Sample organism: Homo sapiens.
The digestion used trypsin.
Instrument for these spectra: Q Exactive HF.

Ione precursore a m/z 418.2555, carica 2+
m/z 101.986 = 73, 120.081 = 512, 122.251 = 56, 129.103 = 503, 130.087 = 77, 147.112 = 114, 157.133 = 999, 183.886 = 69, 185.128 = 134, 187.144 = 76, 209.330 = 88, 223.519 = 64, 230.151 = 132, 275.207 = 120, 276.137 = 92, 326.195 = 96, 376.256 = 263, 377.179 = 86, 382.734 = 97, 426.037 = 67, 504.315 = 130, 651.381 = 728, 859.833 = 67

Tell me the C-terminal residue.
Lysine, i.e. K.

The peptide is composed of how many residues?
7 residues long.

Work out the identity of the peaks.
120.081 F immonium; 129.103 y1-H2O; 130.087 y1-NH3; 147.112 y1; 157.133 a2; 185.128 b2; 230.151 int(TK); 275.207 y2; 326.195 y5(2+); 376.256 y3; 377.179 int(FQT); 382.734 y6(2+); 504.315 y4; 651.381 y5

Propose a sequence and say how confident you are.
ALFQTKK
Chance of being right: 99%